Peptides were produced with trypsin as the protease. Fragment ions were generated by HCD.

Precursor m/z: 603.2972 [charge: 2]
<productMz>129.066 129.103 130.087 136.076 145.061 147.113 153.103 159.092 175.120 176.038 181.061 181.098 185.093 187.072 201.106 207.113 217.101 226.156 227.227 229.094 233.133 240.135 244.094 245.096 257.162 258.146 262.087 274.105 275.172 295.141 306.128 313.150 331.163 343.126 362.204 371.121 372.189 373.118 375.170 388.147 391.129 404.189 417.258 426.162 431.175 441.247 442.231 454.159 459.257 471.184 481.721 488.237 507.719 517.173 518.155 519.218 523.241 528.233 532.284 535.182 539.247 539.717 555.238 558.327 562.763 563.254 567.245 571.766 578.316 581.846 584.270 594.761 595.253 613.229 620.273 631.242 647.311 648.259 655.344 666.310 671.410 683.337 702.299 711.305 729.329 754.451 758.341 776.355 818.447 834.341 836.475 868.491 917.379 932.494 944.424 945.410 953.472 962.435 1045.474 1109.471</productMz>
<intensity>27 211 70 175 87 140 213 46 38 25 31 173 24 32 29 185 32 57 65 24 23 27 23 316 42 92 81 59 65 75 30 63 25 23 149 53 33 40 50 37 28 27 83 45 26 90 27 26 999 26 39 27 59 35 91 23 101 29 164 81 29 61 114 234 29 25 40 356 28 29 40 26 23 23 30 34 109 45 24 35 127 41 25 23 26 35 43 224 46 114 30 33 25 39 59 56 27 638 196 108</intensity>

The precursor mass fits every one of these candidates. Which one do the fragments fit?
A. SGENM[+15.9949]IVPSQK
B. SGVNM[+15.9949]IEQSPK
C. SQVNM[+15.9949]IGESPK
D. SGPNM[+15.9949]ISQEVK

A
Matched fragment ions of the b and y series: 12 for A, 4 for B, 2 for C and 2 for D.

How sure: 0.99
Ion assignments: y1-18 at 129.103; y1-17 at 130.087; b2 at 145.061; y1 at 147.113; y2-18 at 257.162; y2-17 at 258.146; b3 at 274.105; y2 at 275.172; internal-PSQ-18 at 295.141; internal-PSQ at 313.150; y3 at 362.204; b4-17 at 371.121; internal-ENM[+15.9949]-18 at 373.118; internal-NM[+15.9949]I at 375.170; b4 at 388.147; internal-ENM[+15.9949] at 391.129; y4-18 at 441.247; y4-17 at 442.231; y4 at 459.257; b5-64 at 471.184; b5-18 at 517.173; b5-17 at 518.155; b5 at 535.182; y5 at 558.327; b6-64 at 584.270; b6-17 at 631.242; y6 at 671.410; b7-64 at 683.337; b7-18 at 729.329; y7-64 at 754.451; y7 at 818.447; y8-64 at 868.491; y8 at 932.494